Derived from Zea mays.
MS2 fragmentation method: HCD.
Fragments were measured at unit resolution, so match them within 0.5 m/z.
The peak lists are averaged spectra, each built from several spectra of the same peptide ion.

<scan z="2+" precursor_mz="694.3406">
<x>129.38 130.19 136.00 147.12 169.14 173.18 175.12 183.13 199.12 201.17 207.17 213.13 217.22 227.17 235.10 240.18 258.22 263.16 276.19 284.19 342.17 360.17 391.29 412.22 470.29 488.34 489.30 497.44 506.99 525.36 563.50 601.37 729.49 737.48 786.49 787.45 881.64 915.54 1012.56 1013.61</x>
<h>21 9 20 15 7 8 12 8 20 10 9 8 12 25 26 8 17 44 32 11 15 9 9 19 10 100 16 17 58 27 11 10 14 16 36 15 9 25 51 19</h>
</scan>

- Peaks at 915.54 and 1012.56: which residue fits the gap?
  The gap equals 97.02 and corresponds to proline (P), which has a residue mass of 97.05.

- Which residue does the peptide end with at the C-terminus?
  Lysine, symbol K.

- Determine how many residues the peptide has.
  The peptide is 13 residues long.

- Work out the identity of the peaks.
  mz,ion
147.12,y1
276.19,y2
391.29,y3
488.34,y4
601.37,y5
729.49,y7
786.49,y8
915.54,y9
1012.56,y10
506.99,y10++
563.50,y11++
263.16,b2
787.45,b8
258.22,y2-H2O
470.29,y4-H2O
235.10,a2
489.30,y4 M+1
1013.61,y10 M+1

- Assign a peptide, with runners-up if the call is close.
  FDLPEGGAIPDEK 99%

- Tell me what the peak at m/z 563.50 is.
  Assignment for m/z 563.50: y11++, i.e. the last 11 residues (LPEGGAIPDEK), charge 2+.

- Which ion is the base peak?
  m/z 488.34 is identified as y4, representing the last 4 residues (PDEK), charge 1+.

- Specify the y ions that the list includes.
  y1, y2, y3, y4, y5, y7, y8, y9, y10 and y11.